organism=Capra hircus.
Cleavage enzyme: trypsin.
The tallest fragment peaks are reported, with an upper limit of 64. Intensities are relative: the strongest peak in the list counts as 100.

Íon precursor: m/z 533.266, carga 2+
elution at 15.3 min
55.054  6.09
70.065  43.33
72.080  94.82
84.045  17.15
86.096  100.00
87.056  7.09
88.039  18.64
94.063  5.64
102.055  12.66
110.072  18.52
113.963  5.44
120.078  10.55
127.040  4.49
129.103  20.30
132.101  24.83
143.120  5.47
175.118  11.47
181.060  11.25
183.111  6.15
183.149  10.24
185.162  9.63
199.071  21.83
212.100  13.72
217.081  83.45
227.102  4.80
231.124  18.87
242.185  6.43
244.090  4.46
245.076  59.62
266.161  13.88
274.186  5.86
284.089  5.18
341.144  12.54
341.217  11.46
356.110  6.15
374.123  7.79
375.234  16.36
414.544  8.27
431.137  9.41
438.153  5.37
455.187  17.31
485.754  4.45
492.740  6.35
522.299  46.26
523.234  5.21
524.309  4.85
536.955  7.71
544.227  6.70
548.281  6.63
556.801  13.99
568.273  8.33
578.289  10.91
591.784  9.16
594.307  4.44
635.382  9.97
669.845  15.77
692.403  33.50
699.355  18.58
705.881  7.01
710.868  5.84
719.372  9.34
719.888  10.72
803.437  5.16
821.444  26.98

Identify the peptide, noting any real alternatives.
DEEGLFTVR
Confidence: 99%

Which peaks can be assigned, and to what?
86.096 Imm-L/I; 72.080 Imm-V; 217.081 a(2)+; 245.076 b(2)+; 522.299 y(4)+; 692.403 y(6)+; 821.444 y(7)+; 88.039 a(1)+; 84.045 Imm-E-H2O; 375.234 y(3)+; 102.055 Imm-E; 175.118 y(1)+; 120.078 Imm-F; 635.382 y(5)+; 431.137 b(4)+; 374.123 b(3)+; 544.227 b(5)+; 356.110 b(3)-H2O+; 274.186 y(2)+; 803.437 y(7)-H2O+

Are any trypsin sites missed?
It has none.

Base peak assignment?
Ion Imm-L/I is the peak at m/z 86.096: the immonium ion of leucine or isoleucine.

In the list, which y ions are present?
y1, y2, y3, y4, y5, y6 and y7.